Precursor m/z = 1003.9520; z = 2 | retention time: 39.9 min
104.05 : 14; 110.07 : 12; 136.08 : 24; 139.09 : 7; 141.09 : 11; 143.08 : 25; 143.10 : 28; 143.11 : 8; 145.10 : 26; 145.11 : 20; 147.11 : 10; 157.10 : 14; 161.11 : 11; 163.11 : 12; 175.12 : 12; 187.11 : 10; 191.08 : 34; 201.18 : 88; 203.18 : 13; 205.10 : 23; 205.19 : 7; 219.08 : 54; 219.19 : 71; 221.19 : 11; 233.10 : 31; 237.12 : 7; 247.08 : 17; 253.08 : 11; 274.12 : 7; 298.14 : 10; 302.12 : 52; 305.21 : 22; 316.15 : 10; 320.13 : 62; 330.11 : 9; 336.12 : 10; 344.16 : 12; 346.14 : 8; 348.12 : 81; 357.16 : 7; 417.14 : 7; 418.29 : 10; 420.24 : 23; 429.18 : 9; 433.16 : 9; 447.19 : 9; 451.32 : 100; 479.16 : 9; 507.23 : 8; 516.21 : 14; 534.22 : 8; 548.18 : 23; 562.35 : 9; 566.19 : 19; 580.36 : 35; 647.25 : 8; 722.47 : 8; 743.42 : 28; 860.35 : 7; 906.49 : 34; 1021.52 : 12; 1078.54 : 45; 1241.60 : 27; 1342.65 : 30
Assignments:
y1+	451.32
y2+	580.36
y3+	743.42
y4+	906.49
y5+	1021.52
y6+	1078.54
y7+	1241.60
y8+	1342.65
b2+	219.08
b3+	320.13
b5+	566.19
y2-H2O+	562.35
b3-H2O+	302.12
b4-H2O+	433.16
b5-H2O+	548.18
b6-H2O+	647.25
a2+	191.08
internal MT-CO	205.10
internal MT	233.10
internal MD	247.08
internal DVT-H2O	298.14
internal DVT	316.15
internal TMD-H2O	330.11
internal YGD	336.12
internal MDV	346.14
internal TMD	348.12
internal TMDV	447.19
internal MTMD	479.16
M immonium	104.05
Y immonium	136.08
intact tag	305.21
Potential peptides: {"SMTMDVTYGDYYEK[iTRAQ8plex]": "confident"}
Mods: an iTRAQ 8-plex tag on K14
Error: -3.1 ppm
Taxon: Penaeus vannamei
Observed mass: 2005.889 Da
Stretches of unproven order: S1-M2, M4-D5

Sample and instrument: The biological material was derived from Penaeus vannamei. Digestion: trypsin. Spectra were acquired on Q Exactive HF.